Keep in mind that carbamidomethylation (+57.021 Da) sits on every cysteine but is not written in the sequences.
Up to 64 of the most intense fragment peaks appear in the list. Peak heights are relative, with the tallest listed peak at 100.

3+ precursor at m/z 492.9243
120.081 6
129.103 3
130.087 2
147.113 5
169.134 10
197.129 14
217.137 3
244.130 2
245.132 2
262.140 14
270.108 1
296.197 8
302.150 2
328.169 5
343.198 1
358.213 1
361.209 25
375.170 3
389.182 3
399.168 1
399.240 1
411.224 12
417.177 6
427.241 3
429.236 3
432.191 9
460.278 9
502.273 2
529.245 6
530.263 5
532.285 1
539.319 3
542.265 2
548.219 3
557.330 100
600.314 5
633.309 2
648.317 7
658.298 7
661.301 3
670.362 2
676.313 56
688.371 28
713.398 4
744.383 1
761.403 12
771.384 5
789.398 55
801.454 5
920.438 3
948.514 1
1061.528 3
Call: KMDGPFIMPVVDK
Estimated confidence: confident
Mods: none
Monoisotopic mass: 1475.7516 Da
Explained intensity: 93%
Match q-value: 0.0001
Precursor neutral mass: 1475.751 Da
Order not fixed by the main ion series: K1-D3
Fragment assignments:
120.081 6 immonium F
129.103 3 y1-18
130.087 2 y1-17
147.113 5 y1
169.134 10 internal PV-28
197.129 14 internal PV
217.137 3 internal IM-28
244.130 2 y2-18
245.132 2 internal IM
262.140 14 y2
270.108 1 internal DGP
296.197 8 internal PVV
302.150 2 internal GPF
328.169 5 internal MPV
343.198 1 y3-18
358.213 1 internal PFI
361.209 25 y3
375.170 3 b3
389.182 3 ?
399.168 1 ?
399.240 1 ?
411.224 12 internal PVVD
417.177 6 internal DGPF
427.241 3 internal MPVV
429.236 3 ?
432.191 9 b4
460.278 9 y4
502.273 2 ?
529.245 6 b5
530.263 5 ?
532.285 1 ?
539.319 3 y5-18
542.265 2 ?
548.219 3 ?
557.330 100 y5
600.314 5 y11-18^2+
633.309 2 ?
648.317 7 a6
658.298 7 b6-18
661.301 3 ?
670.362 2 y6-18
676.313 56 b6
688.371 28 y6
713.398 4 ?
744.383 1 ?
761.403 12 a7
771.384 5 b7-18
789.398 55 b7
801.454 5 y7
920.438 3 b8
948.514 1 ?
1061.528 3 ?

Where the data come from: The study's record names Spodoptera frugiperda and Trichoplusia ni. Experimental condition: strain: High Five; material: cells; extract: tryptic peptides, high pH reversed-phase prefractionated; method: MaxQuant Andromeda peak list, HCD FTMS. Protein digestion was performed with trypsin. Peaks come from MaxQuant's processed lists, in which most multiply charged fragments are given as 1+.